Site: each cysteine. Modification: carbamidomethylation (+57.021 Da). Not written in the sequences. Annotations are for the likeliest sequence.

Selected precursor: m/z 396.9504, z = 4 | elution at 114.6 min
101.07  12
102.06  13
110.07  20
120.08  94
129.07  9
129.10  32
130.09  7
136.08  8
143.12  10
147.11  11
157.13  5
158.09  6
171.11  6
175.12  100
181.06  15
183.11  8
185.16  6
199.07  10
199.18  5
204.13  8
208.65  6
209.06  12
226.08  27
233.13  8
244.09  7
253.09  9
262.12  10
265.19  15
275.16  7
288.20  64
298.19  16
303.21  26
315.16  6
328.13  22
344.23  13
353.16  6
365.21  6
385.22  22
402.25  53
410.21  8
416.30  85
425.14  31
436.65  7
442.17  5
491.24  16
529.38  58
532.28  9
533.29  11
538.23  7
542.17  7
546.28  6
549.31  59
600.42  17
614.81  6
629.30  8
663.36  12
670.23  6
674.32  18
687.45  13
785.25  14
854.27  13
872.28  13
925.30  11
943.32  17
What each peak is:
175.12,y1 +R
303.21,y2 +K
416.30,y3 +L
208.65,y3²⁺
529.38,y4 +I
265.19,y4²⁺
600.42,y5 +A
687.45,y6 +S
344.23,y6²⁺
546.28,y9²⁺ +CED
614.81,y10²⁺ +H
410.21,y10³⁺
491.24,y13³⁺ +GAD
171.11,b2 +LG
158.09,y1-NH3
143.12,a2
244.09,internal GAD
102.06,imm. E
110.07,imm. H
Candidate peptides:
* LGADHCEDSAILKR, very strong, 99%
Calculated mass: 1583.7726 Da; Source protein: Nuclear pore membrane glycoprotein 210-like (NUP210L, Q5VU65); Protein's organism: Homo sapiens; Observed mass: 1583.772 Da

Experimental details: The sample is from Homo sapiens. The enzyme used for digestion was trypsin. Fragmentation method: HCD.